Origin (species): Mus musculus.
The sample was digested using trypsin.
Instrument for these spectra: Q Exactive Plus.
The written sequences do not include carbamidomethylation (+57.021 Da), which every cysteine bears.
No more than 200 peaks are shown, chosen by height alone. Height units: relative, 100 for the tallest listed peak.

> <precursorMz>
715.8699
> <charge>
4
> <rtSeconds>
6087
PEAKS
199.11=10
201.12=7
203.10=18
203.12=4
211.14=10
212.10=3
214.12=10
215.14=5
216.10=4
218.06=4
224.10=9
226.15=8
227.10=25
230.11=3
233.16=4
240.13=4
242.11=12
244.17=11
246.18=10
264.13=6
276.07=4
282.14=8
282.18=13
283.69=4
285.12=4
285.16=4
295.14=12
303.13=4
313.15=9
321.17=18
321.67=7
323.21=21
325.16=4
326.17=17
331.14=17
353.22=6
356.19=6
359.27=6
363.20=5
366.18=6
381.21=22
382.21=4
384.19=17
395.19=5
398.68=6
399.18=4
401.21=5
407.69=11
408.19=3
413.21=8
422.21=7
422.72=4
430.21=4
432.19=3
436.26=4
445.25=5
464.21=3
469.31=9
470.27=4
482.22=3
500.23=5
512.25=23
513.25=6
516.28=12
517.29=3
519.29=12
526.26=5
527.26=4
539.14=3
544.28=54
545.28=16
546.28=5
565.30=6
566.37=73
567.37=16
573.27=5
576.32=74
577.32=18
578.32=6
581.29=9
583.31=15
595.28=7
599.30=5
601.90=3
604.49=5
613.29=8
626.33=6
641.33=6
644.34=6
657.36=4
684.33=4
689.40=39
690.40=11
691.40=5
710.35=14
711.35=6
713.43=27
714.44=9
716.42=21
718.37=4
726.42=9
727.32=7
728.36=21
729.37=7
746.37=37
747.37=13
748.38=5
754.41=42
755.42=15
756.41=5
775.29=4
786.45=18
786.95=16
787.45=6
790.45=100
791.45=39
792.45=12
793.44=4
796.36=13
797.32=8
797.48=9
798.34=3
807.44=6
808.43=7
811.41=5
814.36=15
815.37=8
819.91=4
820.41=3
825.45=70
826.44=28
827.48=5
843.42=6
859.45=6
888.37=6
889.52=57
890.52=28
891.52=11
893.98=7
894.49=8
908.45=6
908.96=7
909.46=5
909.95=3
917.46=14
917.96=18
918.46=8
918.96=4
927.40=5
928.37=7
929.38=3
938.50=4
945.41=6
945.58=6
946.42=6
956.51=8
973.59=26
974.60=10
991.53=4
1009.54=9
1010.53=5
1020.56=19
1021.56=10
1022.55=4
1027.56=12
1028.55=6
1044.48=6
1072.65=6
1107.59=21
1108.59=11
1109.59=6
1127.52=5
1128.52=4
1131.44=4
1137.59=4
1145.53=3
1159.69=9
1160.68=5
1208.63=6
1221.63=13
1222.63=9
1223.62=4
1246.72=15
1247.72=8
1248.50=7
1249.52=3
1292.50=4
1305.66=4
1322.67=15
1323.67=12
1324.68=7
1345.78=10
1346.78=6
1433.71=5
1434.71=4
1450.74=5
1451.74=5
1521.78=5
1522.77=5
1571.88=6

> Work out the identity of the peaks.
y2 +VK 246.18; y3 +L 359.27; y4 +C 519.29; y5 +G 576.32; y6 +L 689.40; y7 +T 790.45; y8 +V 889.52; y9 +M 1020.56; y10 +S 1107.59; y11 +N 1221.63; y12 +T 1322.67; y13 +Q 1450.74; y14 +A 1521.78; y18^2 917.46; b2 +TT 203.10; b6 583.31; b7 +Y 746.37; b8 +P 843.42; b9 +L 956.51; b10 +A 1027.56; y8-H2O^2 436.26; y12-NH3 1305.66; y13-NH3 1433.71; y18-H2O^2 908.45; b3-H2O 282.14; b6-H2O 565.30; b7-H2O 728.36; b9-H2O 938.50; a7 718.37; int SAA-H2O 212.10; int GSA 216.10; int PGS-H2O 224.10; int SAA 230.11; int PGS 242.11; int PLA 282.18; int TNS-H2O 285.12; int TNS 303.13; int APGS 313.15; int LGC 331.14; int PPSV 381.21; int PGSAA 384.19; int GCLV 430.21; int NSMV 432.19; int YPLA 445.25; int PGSAAQ 512.25; int PPSVY 544.28; int PPSVYP 641.33; int PSVYPL 657.36; int PPSV+i 382.21; int PGSAAQ+i 513.25; int PPSVY+i 545.28; int PPSVY+2i 546.28; y5+i 577.32; y6+i 690.40; b7-H2O+i 729.37; b7+i 747.37; b7+2i 748.38; y7+i 791.45; y7+2i 792.45; y8+i 890.52; y8+2i 891.52; y18-H2O^2+i 908.96; y18-H2O^2+2i 909.46; y18-H2O^2+3i 909.95; y18^2+i 917.96; y18^2+2i 918.46; y18^2+3i 918.96; y9+i 1021.56; y9+2i 1022.55; b10+i 1028.55; y10+i 1108.59; y10+2i 1109.59; y11+i 1222.63; y12+i 1323.67; y12+2i 1324.68; y13-NH3+i 1434.71; y13+i 1451.74; y14+i 1522.77

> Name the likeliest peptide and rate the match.
- TTPPSVYPLAPGSAAQTNSMVTLGCLVK, 0.99

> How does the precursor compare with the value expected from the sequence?
theoretical_mz=715.8700; error=-0.2 ppm.

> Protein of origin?
Ig gamma-1 chain C region, membrane-bound form (Ighg1, P01869), residues 3 to 30 (not unique: other genes encoding it, 4).